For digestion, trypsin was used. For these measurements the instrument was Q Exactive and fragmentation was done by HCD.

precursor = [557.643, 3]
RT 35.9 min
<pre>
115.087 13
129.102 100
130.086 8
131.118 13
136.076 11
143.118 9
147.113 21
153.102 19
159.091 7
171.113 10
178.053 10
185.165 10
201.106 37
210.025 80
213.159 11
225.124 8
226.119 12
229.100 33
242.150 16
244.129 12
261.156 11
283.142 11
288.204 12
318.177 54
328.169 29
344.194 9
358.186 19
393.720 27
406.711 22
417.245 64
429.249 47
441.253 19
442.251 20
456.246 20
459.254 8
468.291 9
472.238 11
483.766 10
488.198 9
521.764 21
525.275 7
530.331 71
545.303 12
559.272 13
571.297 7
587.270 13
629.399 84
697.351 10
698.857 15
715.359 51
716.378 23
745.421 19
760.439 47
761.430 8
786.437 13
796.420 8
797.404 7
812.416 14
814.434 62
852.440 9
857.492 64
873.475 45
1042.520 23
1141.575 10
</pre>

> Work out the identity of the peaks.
{"y1-H2O": 129.10, "y6": 629.40, "y5": 530.33, "y8": 857.49, "y4": 417.25, "b7": 814.43, "y3": 318.18, "b6": 715.36, "y8++": 429.25, "y7": 760.44, "int PM-CO": 201.11, "int PM": 229.10, "int VPM": 328.17, "b9": 1042.52, "y1": 147.11, "b9++": 521.76, "b8++": 456.25, "b6++": 358.19, "int PMVL": 441.25, "y14++": 786.44, "y2-NH3": 244.13, "y2": 261.16, "int KEDV": 472.24, "int VL": 213.16, "int VL-CO": 185.17, "b6-H2O": 697.35, "int DKED": 488.20, "y1-NH3": 130.09, "b7-H2O": 796.42, "b10++": 571.30, "b7-NH3": 797.40}

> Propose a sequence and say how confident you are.
VKDKEDVPMVLVGNK
Match confidence: 0.99
Next best: none

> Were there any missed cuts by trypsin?
Uncut after K2 and K4; total 2.